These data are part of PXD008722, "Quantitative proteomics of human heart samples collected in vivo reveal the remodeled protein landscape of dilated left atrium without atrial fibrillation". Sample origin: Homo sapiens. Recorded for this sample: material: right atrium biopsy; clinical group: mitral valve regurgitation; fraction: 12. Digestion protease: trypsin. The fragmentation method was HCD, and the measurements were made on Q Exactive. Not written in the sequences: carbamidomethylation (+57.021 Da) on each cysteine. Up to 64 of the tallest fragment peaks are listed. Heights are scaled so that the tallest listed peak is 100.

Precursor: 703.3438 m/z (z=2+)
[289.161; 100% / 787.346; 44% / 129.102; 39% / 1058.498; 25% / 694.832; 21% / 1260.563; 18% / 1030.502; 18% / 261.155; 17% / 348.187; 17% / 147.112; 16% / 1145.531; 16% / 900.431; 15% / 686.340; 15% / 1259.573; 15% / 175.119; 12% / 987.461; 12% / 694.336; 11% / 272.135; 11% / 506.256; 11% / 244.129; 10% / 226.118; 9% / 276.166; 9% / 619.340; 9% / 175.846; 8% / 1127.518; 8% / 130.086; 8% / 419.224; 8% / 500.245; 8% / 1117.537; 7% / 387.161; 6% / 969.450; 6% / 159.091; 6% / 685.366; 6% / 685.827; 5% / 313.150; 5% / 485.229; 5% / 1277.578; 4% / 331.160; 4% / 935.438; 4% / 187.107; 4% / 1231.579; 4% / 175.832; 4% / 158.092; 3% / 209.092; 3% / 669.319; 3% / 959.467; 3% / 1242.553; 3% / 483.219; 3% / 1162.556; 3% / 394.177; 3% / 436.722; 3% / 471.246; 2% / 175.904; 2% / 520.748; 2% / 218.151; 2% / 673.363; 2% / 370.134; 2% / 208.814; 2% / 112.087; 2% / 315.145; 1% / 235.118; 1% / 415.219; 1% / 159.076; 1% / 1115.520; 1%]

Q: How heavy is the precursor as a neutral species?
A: 1404.673 Da, i.e. (m/z − 1.00728) × 2.

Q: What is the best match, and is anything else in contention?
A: WQRGGSDISASNK - 0.99

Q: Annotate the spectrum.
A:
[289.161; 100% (unknown) / 787.346; 44% (b7) / 129.102; 39% (y1-H2O) / 1058.498; 25% (b10) / 694.832; 21% (precursor-NH3 2+) / 1260.563; 18% (unknown) / 1030.502; 18% (a10) / 261.155; 17% (y2) / 348.187; 17% (y3) / 147.112; 16% (y1) / 1145.531; 16% (b11) / 900.431; 15% (b8) / 686.340; 15% (unknown) / 1259.573; 15% (b12) / 175.119; 12% (unknown) / 987.461; 12% (b9) / 694.336; 11% (precursor-H2O 2+) / 272.135; 11% (unknown) / 506.256; 11% (y5) / 244.129; 10% (y2-NH3) / 226.118; 9% (unknown) / 276.166; 9% (unknown) / 619.340; 9% (y6) / 175.846; 8% (unknown) / 1127.518; 8% (b11-H2O) / 130.086; 8% (y1-NH3) / 419.224; 8% (y4) / 500.245; 8% (unknown) / 1117.537; 7% (a11) / 387.161; 6% (unknown) / 969.450; 6% (b9-H2O) / 159.091; 6% (imm. W) / 685.366; 6% (unknown) / 685.827; 5% (unknown) / 313.150; 5% (unknown) / 485.229; 5% (b9-H2O 2+) / 1277.578; 4% (unknown) / 331.160; 4% (y3-NH3) / 935.438; 4% (y10) / 187.107; 4% (unknown) / 1231.579; 4% (a12) / 175.832; 4% (unknown) / 158.092; 3% (unknown) / 209.092; 3% (unknown) / 669.319; 3% (unknown) / 959.467; 3% (a9) / 1242.553; 3% (b12-NH3) / 483.219; 3% (unknown) / 1162.556; 3% (unknown) / 394.177; 3% (b7 2+) / 436.722; 3% (unknown) / 471.246; 2% (b3) / 175.904; 2% (unknown) / 520.748; 2% (b10-H2O 2+) / 218.151; 2% (unknown) / 673.363; 2% (unknown) / 370.134; 2% (unknown) / 208.814; 2% (unknown) / 112.087; 2% (imm. R-NH3) / 315.145; 1% (b2) / 235.118; 1% (unknown) / 415.219; 1% (unknown) / 159.076; 1% (int(SA)) / 1115.520; 1% (unknown)]

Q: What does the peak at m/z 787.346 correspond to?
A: The ion at m/z 787.346 is b7, corresponding to the first 7 residues (WQRGGSD), charge 1+.

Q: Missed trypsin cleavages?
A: The chain stayed uncut after R3, which makes 1.

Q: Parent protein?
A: Myosin-binding protein C, cardiac-type (MYBPC3, Q14896), residues 42 to 54.

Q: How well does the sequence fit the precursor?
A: The mass error is -1.1 ppm, as the calculated m/z is 703.3446.